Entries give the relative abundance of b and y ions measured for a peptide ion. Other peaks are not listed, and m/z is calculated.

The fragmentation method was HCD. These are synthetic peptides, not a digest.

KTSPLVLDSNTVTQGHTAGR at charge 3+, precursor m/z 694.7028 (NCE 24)
#1 175.119;9 [y1]
#2 230.150;16 [b2]
#3 232.140;10 [y2]
#4 271.146;8 [y5^2]
#5 299.656;8 [y6^2]
#6 303.178;11 [y3]
#7 317.182;16 [b3]
#8 363.686;5 [y7^2]
#9 404.225;23 [y4]
#10 414.210;43 [y8^2]
#11 463.744;10 [y9^2]
#12 514.268;5 [y10^2]
#13 527.319;4 [b5]
#14 541.284;19 [y5]
#15 571.289;5 [y11^2]
#16 578.814;24 [b11^2]
#17 598.306;53 [y6]
#18 614.805;19 [y12^2]
#19 626.387;21 [b6]
#20 628.348;8 [b12^2]
#21 672.319;19 [y13^2]
#22 678.872;10 [b13^2]
#23 726.364;38 [y7]
#24 728.861;44 [y14^2]
#25 739.471;11 [b7]
#26 778.395;21 [y15^2]
#27 827.412;100 [y8]
#28 834.937;8 [y16^2]
#29 839.942;7 [b16^2]
#30 854.498;12 [b8]
#31 883.463;65 [y17^2]
#32 926.480;22 [y9]
#33 926.979;57 [y18^2]
#34 977.503;46 [y19^2]
#35 1027.528;6 [y10]
#36 1055.573;7 [b10]
#37 1156.621;13 [b11]
#38 1255.689;9 [b12]
#39 1343.630;6 [y13]

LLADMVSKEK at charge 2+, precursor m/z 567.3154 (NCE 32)
#1 147.113;6 [y1]
#2 227.175;55 [b2]
#3 276.155;5 [y2]
#4 298.213;6 [b3]
#5 361.199;3 [y6^2]
#6 404.250;7 [y3]
#7 413.239;5 [b4]
#8 418.713;4 [y7^2]
#9 454.231;19 [y8^2]
#10 491.282;25 [y4]
#11 510.773;24 [y9^2]
#12 544.280;2 [b5]
#13 590.351;16 [y5]
#14 721.391;20 [y6]
#15 836.418;29 [y7]
#16 907.455;100 [y8]
#17 987.518;2 [b9]
#18 1020.539;12 [y9]

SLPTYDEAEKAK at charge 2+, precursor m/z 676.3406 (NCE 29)
#1 147.113;1 [y1]
#2 201.123;5 [b2]
#3 218.150;1 [y2]
#4 346.245;2 [y3]
#5 527.756;2 [y9^2]
#6 546.325;1 [y5]
#7 567.769;2 [b10^2]
#8 576.283;100 [y10^2]
#9 632.825;1 [y11^2]
#10 675.367;2 [y6]
#11 790.394;3 [y7]
#12 953.457;6 [y8]
#13 1054.505;4 [y9]
#14 1151.558;11 [y10]

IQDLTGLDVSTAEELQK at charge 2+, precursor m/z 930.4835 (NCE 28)
#1 147.113;7 [y1]
#2 242.150;55 [b2]
#3 275.171;10 [y2]
#4 357.177;100 [b3]
#5 388.255;13 [y3]
#6 453.232;2 [y8^2]
#7 470.261;24 [b4]
#8 517.298;15 [y4]
#9 571.309;12 [b5]
#10 628.330;22 [b6]
#11 646.341;13 [y5]
#12 695.857;2 [y13^2]
#13 717.378;16 [y6]
#14 741.414;13 [b7]
#15 752.399;1 [y14^2]
#16 818.425;20 [y7]
#17 856.441;15 [b8]
#18 873.941;9 [y16^2]
#19 905.457;79 [y8]
#20 955.509;9 [b9]
#21 1004.526;39 [y9]
#22 1119.553;95 [y10]
#23 1232.637;22 [y11]
#24 1289.658;100 [y12]
#25 1390.706;75 [y13]
#26 1503.790;11 [y14]
#27 1618.817;30 [y15]